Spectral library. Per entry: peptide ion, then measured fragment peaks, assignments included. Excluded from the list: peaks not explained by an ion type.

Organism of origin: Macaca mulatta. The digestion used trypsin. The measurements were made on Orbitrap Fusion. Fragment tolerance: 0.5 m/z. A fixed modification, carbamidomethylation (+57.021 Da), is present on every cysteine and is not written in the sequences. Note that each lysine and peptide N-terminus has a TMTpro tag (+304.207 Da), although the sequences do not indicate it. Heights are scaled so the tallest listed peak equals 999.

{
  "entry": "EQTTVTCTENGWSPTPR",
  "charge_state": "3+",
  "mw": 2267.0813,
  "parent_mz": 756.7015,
  "mass_to_charge": [272.1, 434.3, 470.3, 471.3, 522.3, 557.3, 558.2, 572.9, 663.4, 668.8, 703.4, 734.9, 743.4, 747.4, 763.4, 800.4, 856.5, 863.5, 864.5, 891.0, 900.0, 914.6, 915.4, 964.6, 999.0, 1124.6, 1354.7, 1405.7],
  "I": [68, 55, 479, 77, 60, 999, 247, 56, 90, 94, 61, 84, 65, 70, 163, 65, 507, 349, 111, 128, 375, 103, 61, 78, 130, 61, 49, 45],
  "label": ["y(2)", "b(1)", "y(4)", "y(4) iso1", "y(9)(2+)", "y(5)", "y(5) iso1", "y(10)(2+)", "b(3)", "b(9)-H2O(2+)", "y(12)(2+)", "b(10)(2+)", "y(6)", "b(4)-NH3", "b(11)(2+)", "y(7)", "b(12)(2+)", "b(5)", "b(5) iso1", "b(13)-H2O(2+)", "b(13)(2+)", "y(8)", "y(8) iso1", "b(6)", "b(15)(2+)", "b(7)", "b(9)", "y(12)"]
}
Estimated probability: 99%

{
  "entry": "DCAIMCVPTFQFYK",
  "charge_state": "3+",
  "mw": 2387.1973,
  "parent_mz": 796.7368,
  "mass_to_charge": [451.3, 577.7, 614.4, 615.3, 617.9, 651.3, 667.4, 741.4, 761.5, 762.5, 764.4, 765.4, 888.0, 889.5, 895.5, 969.5, 1154.6, 1234.7, 1235.5],
  "I": [297, 83, 879, 244, 636, 73, 55, 431, 532, 179, 236, 76, 931, 352, 176, 122, 999, 562, 107],
  "label": ["y(1)", "b(7)(2+)", "y(2)", "y(2) iso1", "y(7)(2+)", "b(3)", "y(8)(2+)", "b(10)-H2O(2+)", "y(3)", "y(3) iso1", "b(4)", "b(4) iso1", "b(12)(2+)", "y(4)", "b(5)", "b(13)(2+)", "b(7)", "y(7)", "y(7) iso1"]
}
Estimated probability: 99%

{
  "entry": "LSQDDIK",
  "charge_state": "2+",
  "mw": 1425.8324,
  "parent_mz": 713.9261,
  "mass_to_charge": [390.4, 418.3, 451.3, 452.4, 505.3, 564.4, 615.4, 633.3, 634.4, 679.4, 704.9, 748.4, 794.5, 863.4, 922.5, 923.5, 976.5, 977.4, 1009.6, 1010.5],
  "I": [74, 242, 319, 29, 88, 925, 29, 100, 17, 453, 217, 500, 125, 999, 74, 17, 307, 30, 551, 111],
  "label": ["a(1)", "b(1)", "y(1)", "y(1) iso1", "b(2)", "y(2)", "b(3)-H2O", "b(3)", "b(3) iso1", "y(3)", "precursor-H2O(2+)", "b(4)", "y(4)", "b(5)", "y(5)", "y(5) iso1", "b(6)", "b(6) iso1", "y(6)", "y(6) iso1"]
}
Estimated probability: 99%